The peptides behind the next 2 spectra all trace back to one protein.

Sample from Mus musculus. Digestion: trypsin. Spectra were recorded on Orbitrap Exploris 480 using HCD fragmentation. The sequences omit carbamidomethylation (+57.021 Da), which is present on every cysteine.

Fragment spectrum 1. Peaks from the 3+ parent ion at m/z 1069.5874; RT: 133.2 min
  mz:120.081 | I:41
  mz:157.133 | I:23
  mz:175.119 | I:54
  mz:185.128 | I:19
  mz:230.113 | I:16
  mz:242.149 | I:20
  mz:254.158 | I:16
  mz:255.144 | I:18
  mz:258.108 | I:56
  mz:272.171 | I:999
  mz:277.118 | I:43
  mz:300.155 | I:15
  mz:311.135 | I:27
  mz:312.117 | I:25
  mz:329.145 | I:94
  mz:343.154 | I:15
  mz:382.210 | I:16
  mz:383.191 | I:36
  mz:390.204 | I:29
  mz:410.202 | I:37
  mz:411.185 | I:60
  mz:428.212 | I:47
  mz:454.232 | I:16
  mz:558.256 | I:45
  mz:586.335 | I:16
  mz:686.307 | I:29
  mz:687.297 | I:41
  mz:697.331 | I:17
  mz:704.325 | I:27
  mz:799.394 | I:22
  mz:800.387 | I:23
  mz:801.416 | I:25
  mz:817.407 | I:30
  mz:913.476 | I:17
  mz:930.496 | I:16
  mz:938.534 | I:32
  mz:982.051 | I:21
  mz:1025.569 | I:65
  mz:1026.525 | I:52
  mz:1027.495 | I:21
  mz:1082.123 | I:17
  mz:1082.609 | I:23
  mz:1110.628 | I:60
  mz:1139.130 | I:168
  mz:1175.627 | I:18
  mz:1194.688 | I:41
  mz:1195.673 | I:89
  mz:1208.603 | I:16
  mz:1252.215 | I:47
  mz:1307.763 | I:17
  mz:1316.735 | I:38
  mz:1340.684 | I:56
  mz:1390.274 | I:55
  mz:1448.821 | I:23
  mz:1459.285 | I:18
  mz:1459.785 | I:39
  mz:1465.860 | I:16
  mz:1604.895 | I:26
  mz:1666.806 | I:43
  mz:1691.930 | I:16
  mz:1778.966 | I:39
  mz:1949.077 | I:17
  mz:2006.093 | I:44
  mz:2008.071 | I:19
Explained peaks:
120.081: imm(F)
175.119: y1
230.113: a2
254.158: y2-H2O
255.144: y2-NH3
258.108: b2
272.171: y2
277.118: internal FE
300.155: internal EAV
311.135: b3-H2O
312.117: b3-NH3
329.145: b3
390.204: internal FEL
410.202: b4-H2O
411.185: b4-NH3
428.212: b4
558.256: b5-NH3
686.307: b6-H2O
687.297: b6-NH3
704.325: b6
799.394: b7-H2O
800.387: b7-NH3
817.407: b7
930.496: b8
938.534: y18++
982.051: y19++
1025.569: y20++
1026.525: b10-H2O
1110.628: y22++
1139.130: y23++
1195.673: y24++
1252.215: y25++
1316.735: y26++
1390.274: y27++
1448.821: y14-NH3
1459.285: b29-H2O++
1459.785: b29-NH3++
1465.860: y14
Call: QEAVFELLGGISSPAEIPAGTILGLTVRDPR
Posterior probability: 0.99
Other contenders: none found

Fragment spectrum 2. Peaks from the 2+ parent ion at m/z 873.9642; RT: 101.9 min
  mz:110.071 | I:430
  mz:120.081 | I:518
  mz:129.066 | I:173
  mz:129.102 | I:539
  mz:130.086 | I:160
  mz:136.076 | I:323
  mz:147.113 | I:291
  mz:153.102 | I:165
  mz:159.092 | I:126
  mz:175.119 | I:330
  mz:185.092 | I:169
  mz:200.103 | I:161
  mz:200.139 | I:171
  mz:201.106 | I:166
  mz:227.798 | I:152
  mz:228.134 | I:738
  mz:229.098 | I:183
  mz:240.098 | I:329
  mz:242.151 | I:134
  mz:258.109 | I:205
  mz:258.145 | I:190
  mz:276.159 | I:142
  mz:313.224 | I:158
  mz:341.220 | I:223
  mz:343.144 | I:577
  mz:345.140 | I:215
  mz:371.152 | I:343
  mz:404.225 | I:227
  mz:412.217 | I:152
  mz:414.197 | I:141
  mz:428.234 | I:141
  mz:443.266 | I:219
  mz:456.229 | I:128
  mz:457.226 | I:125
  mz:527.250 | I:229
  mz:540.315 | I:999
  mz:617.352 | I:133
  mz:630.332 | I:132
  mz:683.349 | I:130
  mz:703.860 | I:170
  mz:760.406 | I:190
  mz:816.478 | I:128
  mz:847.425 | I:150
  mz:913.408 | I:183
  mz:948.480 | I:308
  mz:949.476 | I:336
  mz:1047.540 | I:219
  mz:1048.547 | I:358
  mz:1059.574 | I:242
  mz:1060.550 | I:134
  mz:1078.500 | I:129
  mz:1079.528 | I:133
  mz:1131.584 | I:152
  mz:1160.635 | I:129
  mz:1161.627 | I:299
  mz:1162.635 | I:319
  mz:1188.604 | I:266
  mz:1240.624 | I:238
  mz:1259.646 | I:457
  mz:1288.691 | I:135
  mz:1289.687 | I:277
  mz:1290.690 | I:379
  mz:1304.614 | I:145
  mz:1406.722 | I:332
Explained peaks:
120.081: imm(F)
129.066: b2
129.102: y1-H2O
130.086: y1-NH3
147.113: y1
200.139: a3
228.134: b3
258.145: y2-H2O
276.159: y2
313.224: a4
341.220: b4
617.352: y5
630.332: y11++
703.860: y12++
760.406: y13++
816.478: y7
1059.574: y9
1188.604: y10
1259.646: y11
1406.722: y12
Call: AGVLFAEDQAKDLLEK
Posterior probability: 0.99
Other contenders: none found

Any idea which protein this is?
Processing of 1, ribonuclease P/MRP family, (S. cerevisiae) (Pop1, Q8K205).

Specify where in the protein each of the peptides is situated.
QEAVFELLGGISSPAEIPAGTILGLTVRDPR (483-513), AGVLFAEDQAKDLLEK (698-713).

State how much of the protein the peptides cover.
Coverage: 47 of 1045 residues, 4%.